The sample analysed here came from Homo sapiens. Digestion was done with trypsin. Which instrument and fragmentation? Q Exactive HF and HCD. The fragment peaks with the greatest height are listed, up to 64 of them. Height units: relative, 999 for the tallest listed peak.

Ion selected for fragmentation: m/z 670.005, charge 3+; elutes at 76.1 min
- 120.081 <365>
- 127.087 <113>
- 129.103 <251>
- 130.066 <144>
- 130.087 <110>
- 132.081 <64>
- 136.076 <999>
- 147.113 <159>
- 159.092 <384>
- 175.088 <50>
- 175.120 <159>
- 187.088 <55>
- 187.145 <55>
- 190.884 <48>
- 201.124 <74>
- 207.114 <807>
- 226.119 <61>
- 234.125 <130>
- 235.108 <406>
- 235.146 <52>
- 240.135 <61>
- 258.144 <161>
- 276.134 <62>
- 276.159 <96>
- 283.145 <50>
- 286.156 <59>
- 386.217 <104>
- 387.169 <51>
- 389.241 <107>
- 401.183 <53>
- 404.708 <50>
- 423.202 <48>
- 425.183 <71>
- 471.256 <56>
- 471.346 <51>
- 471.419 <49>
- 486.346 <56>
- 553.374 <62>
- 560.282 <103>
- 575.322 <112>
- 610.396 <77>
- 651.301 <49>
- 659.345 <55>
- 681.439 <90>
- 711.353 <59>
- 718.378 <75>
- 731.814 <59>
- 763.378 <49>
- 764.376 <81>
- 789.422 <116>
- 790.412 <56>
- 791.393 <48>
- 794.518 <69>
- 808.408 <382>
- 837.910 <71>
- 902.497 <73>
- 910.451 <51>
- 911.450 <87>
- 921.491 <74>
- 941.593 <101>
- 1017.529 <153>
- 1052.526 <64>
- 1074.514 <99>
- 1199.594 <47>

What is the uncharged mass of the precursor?
2006.993 Da = 3 × (m/z − 1.00728).

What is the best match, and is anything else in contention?
- AYVWDNNKDLAE[Methyl]WLEK [90%]

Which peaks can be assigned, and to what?
136.08 immonium Y, 207.11 a2, 235.11 b2, 159.09 immonium W, 129.10 y1-H2O, 258.14 y2-H2O, 147.11 y1, 1017.53 y8, 130.07 y2-NH3++, 789.42 y6, 575.32 y4, 130.09 y1-NH3, 389.24 y3, 276.16 y2, 718.38 y5, 902.50 y7, 837.91 y13++, 286.16 VW internal, 471.26 NKDL internal, 401.18 VWD internal

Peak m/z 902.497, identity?
The signal at m/z 902.497 is annotated y7: the last 7 residues (LAEWLEK), charge 1+.

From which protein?
Acetyl-CoA carboxylase 1 (ACACA, Q13085), residues 2261 to 2276.